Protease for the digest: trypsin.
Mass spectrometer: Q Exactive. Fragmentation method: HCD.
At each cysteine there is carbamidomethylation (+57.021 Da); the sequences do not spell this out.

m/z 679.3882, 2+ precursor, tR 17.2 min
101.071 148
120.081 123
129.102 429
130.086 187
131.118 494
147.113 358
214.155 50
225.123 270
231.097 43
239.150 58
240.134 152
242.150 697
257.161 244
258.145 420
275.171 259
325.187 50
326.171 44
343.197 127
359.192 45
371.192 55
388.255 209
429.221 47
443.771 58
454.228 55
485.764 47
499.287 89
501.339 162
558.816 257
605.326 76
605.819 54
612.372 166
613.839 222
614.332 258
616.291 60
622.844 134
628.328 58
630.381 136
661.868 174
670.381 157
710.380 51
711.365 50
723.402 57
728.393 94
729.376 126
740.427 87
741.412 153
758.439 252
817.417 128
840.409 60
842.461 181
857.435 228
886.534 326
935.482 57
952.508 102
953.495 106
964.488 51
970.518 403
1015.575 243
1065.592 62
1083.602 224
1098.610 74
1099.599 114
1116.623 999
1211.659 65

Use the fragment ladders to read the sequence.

The precursor ion (m/z 679.3882, charge 2+) has a neutral mass of 1356.762 Da.

y ions, from the C-terminus, starting at water plus a proton (19.018):
y1 147.113: +128.095 = K
y2 275.171: +128.058 = Q
y3 388.255: +113.084 = L/I
y4 501.339: +113.084 = L/I
y5 630.381: +129.042 = E
y6 758.439: +128.058 = Q
y7 886.534: +128.095 = K
y8 1015.575: +129.041 = E
y9 1116.623: +101.048 = T
Subtract the last y ion from the whole peptide (MH+): 241.15 = a mass that would fit L/I + Q

From a start of one proton (1.007), the b ions read from the N-terminal end:
b2 242.150: +241.143 = a mass that would fit L/I + Q
b3 343.197: +101.047 = T
b? 728.393: +385.196 = a gap of unknown composition
b? 857.435: +129.042 = E
b? 970.518: +113.083 = L/I
b? 1083.602: +113.084 = L/I
b? 1211.659: +128.057 = Q
Last b ion to MH+ minus water: 128.10 = K

Partial sequence: (241.143 Da)TEKQELLQK. L = Leu or Ile.

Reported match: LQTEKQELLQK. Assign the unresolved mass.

241.143: LQ, 241.143 by calculation
Peptide mass: 1356.761 Da (calculated).

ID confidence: 99%
Assignments: immonium Q at 101.071; y(1)-H2O at 129.102; y(1)-NH3 at 130.086; y(1) at 147.113; a(2) at 214.155; b(2)-NH3 at 225.123; internal TE at 231.097; b(2) at 242.150; y(2)-H2O at 257.161; y(2)-NH3 at 258.145; y(2) at 275.171; b(3)-H2O at 325.187; b(3)-NH3 at 326.171; b(3) at 343.197; internal TEK at 359.192; internal QEL at 371.192; y(3) at 388.255; b(7)++ at 429.221; y(7)++ at 443.771; b(4)-H2O at 454.228; b(8)++ at 485.764; y(8)-H2O++ at 499.287; y(4) at 501.339; y(9)++ at 558.816; y(5)-H2O at 612.372; y(10)-H2O++ at 613.839; y(10)-NH3++ at 614.332; y(10)++ at 622.844; y(5) at 630.381; precursor-H2O++ at 670.381; b(6)-H2O at 710.380; b(6)-NH3 at 711.365; b(6) at 728.393; y(6)-H2O at 740.427; y(6)-NH3 at 741.412; y(6) at 758.439; b(7)-NH3 at 840.409; b(7) at 857.435; y(7) at 886.534; b(8)-H2O at 952.508; b(8)-NH3 at 953.495; b(8) at 970.518; y(8) at 1015.575; b(9)-H2O at 1065.592; b(9) at 1083.602; y(9)-H2O at 1098.610; y(9)-NH3 at 1099.599; y(9) at 1116.623; b(10) at 1211.659